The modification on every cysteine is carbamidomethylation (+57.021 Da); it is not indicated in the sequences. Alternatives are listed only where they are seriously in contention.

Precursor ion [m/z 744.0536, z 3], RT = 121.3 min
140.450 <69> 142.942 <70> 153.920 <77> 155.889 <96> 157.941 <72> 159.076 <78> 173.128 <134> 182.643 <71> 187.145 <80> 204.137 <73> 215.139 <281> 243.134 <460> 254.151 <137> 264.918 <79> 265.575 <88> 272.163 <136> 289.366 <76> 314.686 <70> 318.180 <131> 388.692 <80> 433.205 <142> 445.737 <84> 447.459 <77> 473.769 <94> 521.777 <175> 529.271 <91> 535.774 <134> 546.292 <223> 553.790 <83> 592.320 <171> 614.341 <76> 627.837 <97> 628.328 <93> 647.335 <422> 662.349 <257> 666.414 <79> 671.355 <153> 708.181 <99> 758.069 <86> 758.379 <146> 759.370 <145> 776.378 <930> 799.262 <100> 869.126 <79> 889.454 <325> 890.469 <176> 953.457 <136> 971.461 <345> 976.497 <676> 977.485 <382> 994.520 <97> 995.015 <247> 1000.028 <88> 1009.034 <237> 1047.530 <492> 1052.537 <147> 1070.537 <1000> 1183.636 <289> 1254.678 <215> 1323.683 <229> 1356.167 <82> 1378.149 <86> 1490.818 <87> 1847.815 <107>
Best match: ELIEQDKDVIASIETLDNGK (99%)
PTMs: none
Molecular formula: C95H160N24O37
Matched intensity: 70%
Bond coverage: 12 of 19
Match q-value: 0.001
Protein: Potassium-activated aldehyde dehydrogenase, mitochondrial (ALD4, P46367)
Cleavage: one end was not made by the enzyme
Residues whose order the peaks leave open: E1-L2, I3-D8, G19-K20
Fragment annotation:
204.137 y2
318.180 y3
433.205 y4
546.292 y5
647.335 y6
776.378 y7
388.692 y7++
889.454 y8
976.497 y9
1047.530 y10
994.520 y18++
243.134 b2
971.461 b8
1070.537 b9
535.774 b9++
1183.636 b10
592.320 b10++
1254.678 b11
627.837 b11++
671.355 b12++
529.271 y5-NH3
758.379 y7-H2O
953.457 b8-H2O
1052.537 b9-H2O
1323.683 b12-H2O
662.349 b12-H2O++
890.469 b16-H2O++
215.139 a2
159.076 int AS
254.151 int IAS-H2O
272.163 int IAS

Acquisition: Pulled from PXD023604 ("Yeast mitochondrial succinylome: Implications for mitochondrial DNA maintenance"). In terms of species, the sample is from Saccharomyces cerevisiae. The sample: material: mitochondria (mitoplasts); genotype: wild type; extract: anti-succinyllysine enrichment. The proteins had been digested by trypsin. Fragmentation was carried out by HCD, with LTQ Orbitrap Elite as the instrument.